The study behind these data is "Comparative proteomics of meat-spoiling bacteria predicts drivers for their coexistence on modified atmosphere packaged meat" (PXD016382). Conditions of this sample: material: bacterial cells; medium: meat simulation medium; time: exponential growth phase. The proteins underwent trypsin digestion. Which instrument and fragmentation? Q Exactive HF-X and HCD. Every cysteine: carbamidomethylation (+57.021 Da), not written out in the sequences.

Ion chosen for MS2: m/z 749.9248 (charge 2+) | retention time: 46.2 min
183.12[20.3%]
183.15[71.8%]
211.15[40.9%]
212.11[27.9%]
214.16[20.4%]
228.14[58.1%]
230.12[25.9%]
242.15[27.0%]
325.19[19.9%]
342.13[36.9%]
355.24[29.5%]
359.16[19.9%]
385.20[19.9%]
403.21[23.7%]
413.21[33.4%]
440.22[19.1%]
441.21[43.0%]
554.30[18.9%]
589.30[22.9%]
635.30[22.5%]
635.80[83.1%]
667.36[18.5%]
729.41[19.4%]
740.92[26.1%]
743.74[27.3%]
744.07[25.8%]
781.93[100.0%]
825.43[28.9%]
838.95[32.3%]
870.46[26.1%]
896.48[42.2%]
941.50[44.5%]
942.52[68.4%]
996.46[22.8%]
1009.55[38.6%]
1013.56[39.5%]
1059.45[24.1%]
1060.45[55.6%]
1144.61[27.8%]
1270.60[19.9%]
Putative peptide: QLLMAGGVAANQGLR - probable, 90%
Elemental formula: C63H111N21O19S | Monoisotopic mass: 1497.8086 Da | Precursor mass error: +17.6 ppm | Explained intensity: 14% | Protein: tRNA N6-adenosine threonylcarbamoyltransferase (tsaD, A0A1D2LWQ3) | Position in protein: 266-280 | Observed mass: 1497.835 Da | Residues the ladder does not order: Q1-L2, A5-V8, A9-R15
Matched peaks:
1013.56,y11
355.24,b3
1144.61,y12
242.15,b2
740.92,parent-H2O²⁺
214.16,a2
729.41,y7
Likely co-fragmented peptide: QTEVINPATGQVIAHVANAGEK (3+, m/z 749.74): b2 230.12, b3 359.16, y6 589.30, y8 825.43, y9 896.48, y10 1009.55